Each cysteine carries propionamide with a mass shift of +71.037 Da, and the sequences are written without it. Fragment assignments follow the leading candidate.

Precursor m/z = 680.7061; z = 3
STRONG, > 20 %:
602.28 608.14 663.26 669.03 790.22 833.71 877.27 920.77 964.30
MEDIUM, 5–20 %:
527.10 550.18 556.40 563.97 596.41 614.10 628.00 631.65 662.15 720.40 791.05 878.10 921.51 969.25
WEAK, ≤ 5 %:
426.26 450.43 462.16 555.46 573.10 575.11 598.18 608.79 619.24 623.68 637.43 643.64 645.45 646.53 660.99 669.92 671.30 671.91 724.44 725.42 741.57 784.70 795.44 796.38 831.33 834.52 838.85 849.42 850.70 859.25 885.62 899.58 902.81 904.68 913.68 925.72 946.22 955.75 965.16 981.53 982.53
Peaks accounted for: 899.58 y8, 790.22 y14^2, 527.10 y14^3, 833.71 y15^2, 877.27 y16^2, 920.77 y17^2, 614.10 y17^3, 964.30 y18^2, 462.16 b5, 669.03 b13^2
Proposed peptide: LSSSSPNLQNIPVKTELGR
Conf.: 0.99
Other possibilities: none in contention
Modifications: none | Error: -2.3 ppm | Share of listed intensity explained: 49% | Observed mass: 2039.096 Da

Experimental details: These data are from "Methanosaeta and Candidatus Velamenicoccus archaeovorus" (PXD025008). Conditions of this sample: run type: fraction series; organism: Methanosaeta and Candidatus Velamenicoccus archaeovorus (enrichment culture); material: cells; medium: methanogenic medium with limonene as carbon source; extract: 10 000 S pellet (10kS cells); fraction: gel slice 02. Cleavage enzyme: trypsin. MS instrument: LTQ Orbitrap Velos | fragmentation: CID. Fragment tolerance: 0.5 m/z.